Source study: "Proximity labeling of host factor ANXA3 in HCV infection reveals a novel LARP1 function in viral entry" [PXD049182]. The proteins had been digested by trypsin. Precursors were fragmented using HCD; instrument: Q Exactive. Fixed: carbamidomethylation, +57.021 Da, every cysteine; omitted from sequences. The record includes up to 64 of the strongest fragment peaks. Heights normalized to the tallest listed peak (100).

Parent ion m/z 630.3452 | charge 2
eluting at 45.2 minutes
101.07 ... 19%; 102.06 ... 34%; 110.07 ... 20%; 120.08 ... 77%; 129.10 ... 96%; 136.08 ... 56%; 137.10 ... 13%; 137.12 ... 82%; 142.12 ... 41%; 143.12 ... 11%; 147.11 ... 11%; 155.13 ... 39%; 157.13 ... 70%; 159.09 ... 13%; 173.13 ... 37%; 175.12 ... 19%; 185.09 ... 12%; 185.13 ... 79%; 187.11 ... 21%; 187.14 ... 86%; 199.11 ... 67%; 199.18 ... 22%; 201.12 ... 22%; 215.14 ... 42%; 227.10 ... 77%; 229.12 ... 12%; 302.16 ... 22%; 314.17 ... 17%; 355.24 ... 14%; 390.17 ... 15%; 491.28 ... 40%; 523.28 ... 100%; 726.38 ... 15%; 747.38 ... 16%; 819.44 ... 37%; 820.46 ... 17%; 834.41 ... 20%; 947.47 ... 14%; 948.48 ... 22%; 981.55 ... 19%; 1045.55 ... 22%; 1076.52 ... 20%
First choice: LTPEYLQLM[+15.9949]K[+8.0142] 0.99
Precursor mass error: +2.8 ppm | Explained intensity: 43% | Backbone bonds with an ion: 5 of 9 | Source protein: Erlin-2 (ERLIN2, O94905) | Precursor neutral mass: 1258.676 Da | Residues whose order the peaks leave open: L1-T2, Y5-L8
Peak annotations:
101.07 ... 19% (imm Q); 102.06 ... 34% (imm E); 110.07 ... 20% (unknown); 120.08 ... 77% (unknown); 129.10 ... 96% (unknown); 136.08 ... 56% (imm Y); 137.10 ... 13% (unknown); 137.12 ... 82% (y1-H2O+); 142.12 ... 41% (unknown); 143.12 ... 11% (unknown); 147.11 ... 11% (unknown); 155.13 ... 39% (y1+); 157.13 ... 70% (unknown); 159.09 ... 13% (unknown); 173.13 ... 37% (unknown); 175.12 ... 19% (unknown); 185.09 ... 12% (unknown); 185.13 ... 79% (unknown); 187.11 ... 21% (unknown); 187.14 ... 86% (a2+); 199.11 ... 67% (unknown); 199.18 ... 22% (unknown); 201.12 ... 22% (unknown); 215.14 ... 42% (b2+); 227.10 ... 77% (unknown); 229.12 ... 12% (unknown); 302.16 ... 22% (y2+); 314.17 ... 17% (unknown); 355.24 ... 14% (LQL internal); 390.17 ... 15% (unknown); 491.28 ... 40% (y8-CH4SO++); 523.28 ... 100% (y8++); 726.38 ... 15% (unknown); 747.38 ... 16% (unknown); 819.44 ... 37% (y6+); 820.46 ... 17% (unknown); 834.41 ... 20% (unknown); 947.47 ... 14% (unknown); 948.48 ... 22% (y7+); 981.55 ... 19% (y8-CH4SO+); 1045.55 ... 22% (y8+); 1076.52 ... 20% (unknown)